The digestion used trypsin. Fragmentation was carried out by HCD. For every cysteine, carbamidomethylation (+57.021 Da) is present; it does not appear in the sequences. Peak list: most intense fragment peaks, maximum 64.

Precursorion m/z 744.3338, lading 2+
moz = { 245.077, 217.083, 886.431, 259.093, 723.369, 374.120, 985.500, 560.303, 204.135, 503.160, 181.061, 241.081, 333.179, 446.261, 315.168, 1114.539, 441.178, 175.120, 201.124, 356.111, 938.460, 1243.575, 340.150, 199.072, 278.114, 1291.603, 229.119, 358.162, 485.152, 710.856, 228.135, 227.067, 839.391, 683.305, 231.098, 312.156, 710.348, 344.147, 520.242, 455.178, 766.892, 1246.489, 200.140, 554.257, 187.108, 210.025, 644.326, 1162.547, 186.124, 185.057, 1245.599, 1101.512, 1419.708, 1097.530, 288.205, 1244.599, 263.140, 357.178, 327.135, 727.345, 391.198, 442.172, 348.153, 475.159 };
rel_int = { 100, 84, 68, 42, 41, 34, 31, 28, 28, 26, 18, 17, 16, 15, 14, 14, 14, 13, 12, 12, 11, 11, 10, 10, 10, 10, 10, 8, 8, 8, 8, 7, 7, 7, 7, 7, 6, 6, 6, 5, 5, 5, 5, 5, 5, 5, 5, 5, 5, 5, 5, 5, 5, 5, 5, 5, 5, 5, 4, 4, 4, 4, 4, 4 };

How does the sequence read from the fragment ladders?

Precursor (2+) at m/z 744.3338: neutral mass 1486.653 Da.

y fragments, read from the C-terminus, starting with one water and one proton (19.018):
y2 204.135: +185.117 = a gap consistent with G + K
y3 333.179: +129.044 = E
y4 446.261: +113.082 = L/I
y5 560.303: +114.042 = N
y6 723.369: +163.066 = Y
y7 886.431: +163.062 = Y
y8 985.500: +99.069 = V
y9 1114.539: +129.039 = E
y10 1243.575: +129.036 = E
Last y ion to MH+: 244.09 = a gap consistent with D + E, or M(+15.99) + P

b-ion ladder, read starting at the N-terminus, from a single proton (1.007):
b2 245.077: +244.070 = a gap consistent with D + E, or M(+15.99) + P
b3 374.120: +129.043 = E
b4 503.160: +129.040 = E

These singly charged ions give only part of the sequence: {244.070}EEVYYNLE{185.117}. L is written for L/I.

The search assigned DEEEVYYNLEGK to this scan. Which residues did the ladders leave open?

244.070: DE, 244.070 by calculation
185.117: GK, 185.116 by calculation
Peptide mass: 1486.646 Da (calculated).

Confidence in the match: confident, 99%
Fragment matches:
  186.124 y2-H2O
  187.108 y2-NH3
  200.140 int NL-CO
  201.124 int EV-CO
  204.135 y2
  217.083 a2
  227.067 b2-H2O
  228.135 int NL
  229.119 int EV
  231.098 int EE-CO
  241.081 int EE-H2O
  245.077 b2
  259.093 int EE
  263.140 int VY
  278.114 int YN
  315.168 y3-H2O
  327.135 int YY
  333.179 y3
  340.150 int EEV-H2O
  356.111 b3-H2O
  357.178 int NLE
  358.162 int EEV
  374.120 b3
  391.198 int YNL
  441.178 int YYN
  446.261 y4
  485.152 b4-H2O
  503.160 b4
  520.242 int YNLE
  560.303 y5
  723.369 y6
  886.431 y7
  985.500 y8
  1114.539 y9
  1243.575 y10